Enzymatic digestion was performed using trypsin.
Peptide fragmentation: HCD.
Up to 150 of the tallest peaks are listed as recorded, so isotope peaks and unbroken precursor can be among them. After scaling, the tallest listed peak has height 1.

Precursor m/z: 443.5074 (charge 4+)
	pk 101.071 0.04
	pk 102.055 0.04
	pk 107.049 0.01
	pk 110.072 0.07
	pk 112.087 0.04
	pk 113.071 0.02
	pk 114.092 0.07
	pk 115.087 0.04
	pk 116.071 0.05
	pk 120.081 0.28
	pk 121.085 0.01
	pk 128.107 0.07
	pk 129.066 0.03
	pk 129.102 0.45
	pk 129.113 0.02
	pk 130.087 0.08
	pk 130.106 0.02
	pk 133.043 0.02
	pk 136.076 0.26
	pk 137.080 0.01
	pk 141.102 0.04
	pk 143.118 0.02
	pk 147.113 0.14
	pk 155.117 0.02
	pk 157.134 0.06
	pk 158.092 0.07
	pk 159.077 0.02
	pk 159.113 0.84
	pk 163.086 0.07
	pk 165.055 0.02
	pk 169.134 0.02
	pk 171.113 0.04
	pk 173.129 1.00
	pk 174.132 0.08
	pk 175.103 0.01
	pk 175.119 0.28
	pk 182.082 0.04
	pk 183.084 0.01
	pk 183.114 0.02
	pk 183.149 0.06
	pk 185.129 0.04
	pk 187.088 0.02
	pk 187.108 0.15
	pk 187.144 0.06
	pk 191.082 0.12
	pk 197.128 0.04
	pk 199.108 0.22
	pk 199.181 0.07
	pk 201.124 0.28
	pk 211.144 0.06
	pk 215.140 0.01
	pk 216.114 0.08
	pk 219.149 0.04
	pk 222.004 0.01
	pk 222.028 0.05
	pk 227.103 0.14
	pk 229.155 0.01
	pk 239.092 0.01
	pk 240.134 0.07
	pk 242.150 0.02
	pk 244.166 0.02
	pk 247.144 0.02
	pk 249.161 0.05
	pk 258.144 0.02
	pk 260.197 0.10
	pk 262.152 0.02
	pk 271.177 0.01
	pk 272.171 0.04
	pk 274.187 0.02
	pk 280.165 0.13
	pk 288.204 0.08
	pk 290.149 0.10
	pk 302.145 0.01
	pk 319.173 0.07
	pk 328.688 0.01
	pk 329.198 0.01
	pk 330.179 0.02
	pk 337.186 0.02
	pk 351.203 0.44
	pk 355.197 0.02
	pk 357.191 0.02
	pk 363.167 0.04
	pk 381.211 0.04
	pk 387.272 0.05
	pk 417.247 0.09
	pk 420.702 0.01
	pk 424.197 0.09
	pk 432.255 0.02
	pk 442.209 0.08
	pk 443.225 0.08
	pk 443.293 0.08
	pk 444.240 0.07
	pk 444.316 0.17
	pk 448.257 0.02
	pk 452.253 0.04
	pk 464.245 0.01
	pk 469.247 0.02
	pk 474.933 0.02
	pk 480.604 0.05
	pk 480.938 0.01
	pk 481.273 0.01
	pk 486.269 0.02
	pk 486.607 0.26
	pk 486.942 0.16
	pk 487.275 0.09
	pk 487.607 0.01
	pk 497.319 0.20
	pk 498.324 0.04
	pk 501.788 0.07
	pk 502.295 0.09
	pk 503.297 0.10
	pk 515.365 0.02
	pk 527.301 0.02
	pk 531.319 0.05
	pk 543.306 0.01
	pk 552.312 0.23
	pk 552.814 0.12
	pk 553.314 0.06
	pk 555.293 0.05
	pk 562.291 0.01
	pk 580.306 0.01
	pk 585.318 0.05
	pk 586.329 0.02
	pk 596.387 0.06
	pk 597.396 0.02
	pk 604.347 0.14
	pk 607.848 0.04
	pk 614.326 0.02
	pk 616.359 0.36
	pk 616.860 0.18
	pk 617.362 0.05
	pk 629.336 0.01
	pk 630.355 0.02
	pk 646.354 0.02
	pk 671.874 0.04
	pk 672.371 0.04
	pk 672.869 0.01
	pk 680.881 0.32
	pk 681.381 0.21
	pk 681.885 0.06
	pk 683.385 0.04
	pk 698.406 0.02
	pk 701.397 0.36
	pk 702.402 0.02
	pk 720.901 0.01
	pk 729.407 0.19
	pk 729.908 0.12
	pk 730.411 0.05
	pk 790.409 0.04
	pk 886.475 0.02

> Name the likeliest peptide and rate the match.
1) SLLPEKTVTRDVIGSR [firm]

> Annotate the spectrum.
ion	m/z
Imm-E	102.055
Imm-R-NH3	112.087
Imm-R	129.113
y1-NH3	158.092
a2	173.129
a2 isotope	174.132
y1	175.119
b2-H2O	183.114
b2	201.124
int(IGS-H2O)	240.134
int(IGS)	258.144
y2	262.152
y3-NH3	302.145
y3	319.173
int(PEK-H2O)	337.186
int(PEK)	355.197
y4	432.255
y8^2+	452.253
y13^3+	486.607
y13^3+ isotope	486.942
y13^3+ 2nd isotope	487.275
y13^3+ 3rd isotope	487.607
y9^2+	501.788
y10-H2O^2+	543.306
y10^2+	552.312
y10^2+ isotope	552.814
y10^2+ 2nd isotope	553.314
y11-NH3^2+	607.848
y11^2+	616.359
y11^2+ isotope	616.860
y11^2+ 2nd isotope	617.362
y6	646.354
y12-H2O^2+	671.874
y12-H2O^2+ isotope	672.371
y12-H2O^2+ 2nd isotope	672.869
y12^2+	680.881
y12^2+ isotope	681.381
y12^2+ 2nd isotope	681.885
y13-NH3^2+	720.901
y13^2+	729.407
y13^2+ isotope	729.908
y13^2+ 2nd isotope	730.411
y8-NH3	886.475

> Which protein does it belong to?
Small ribosomal subunit protein uS9m (MRPS9, P82933), residues 183 to 198.